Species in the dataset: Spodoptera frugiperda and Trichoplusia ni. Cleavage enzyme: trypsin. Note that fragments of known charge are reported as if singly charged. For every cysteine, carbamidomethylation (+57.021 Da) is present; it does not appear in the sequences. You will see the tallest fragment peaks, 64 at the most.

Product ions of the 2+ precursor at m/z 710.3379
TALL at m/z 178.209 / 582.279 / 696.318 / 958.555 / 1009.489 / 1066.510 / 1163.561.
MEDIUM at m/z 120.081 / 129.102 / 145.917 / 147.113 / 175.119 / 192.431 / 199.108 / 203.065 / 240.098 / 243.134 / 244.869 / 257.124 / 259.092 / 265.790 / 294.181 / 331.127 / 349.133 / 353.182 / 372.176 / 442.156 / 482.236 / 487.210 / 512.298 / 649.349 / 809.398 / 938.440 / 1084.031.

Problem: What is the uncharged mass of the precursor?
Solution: 1418.661 Da [(m/z − 1.00728) × 2].

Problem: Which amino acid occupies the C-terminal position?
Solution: Arginine (R)

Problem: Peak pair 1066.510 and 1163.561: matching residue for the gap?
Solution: A residue mass of 97.053, that of proline (P), matches the observed gap of 97.051.

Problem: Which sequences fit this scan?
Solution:
1. AANPGAELCDFVR [99%]

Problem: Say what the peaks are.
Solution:
120.08 → immonium F
175.12 → y1
240.10 → b3-NH3
243.13 → int. EL
257.12 → b3
482.24 → b6
582.28 → y10++
696.32 → y5
809.40 → y6
938.44 → y7
1009.49 → y8
1066.51 → y9
1163.56 → y10

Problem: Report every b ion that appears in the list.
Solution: b3 and b6.

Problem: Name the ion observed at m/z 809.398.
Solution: Assignment for m/z 809.398: y6, i.e. the last 6 residues (LCDFVR), charge 1+.

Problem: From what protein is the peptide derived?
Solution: Rab3 GTPase-activating protein catalytic subunit (LOC118273014, A0A9R0D9T9, Spodoptera frugiperda), residues 610 to 622; the same sequence is also encoded elsewhere (other genes: 2).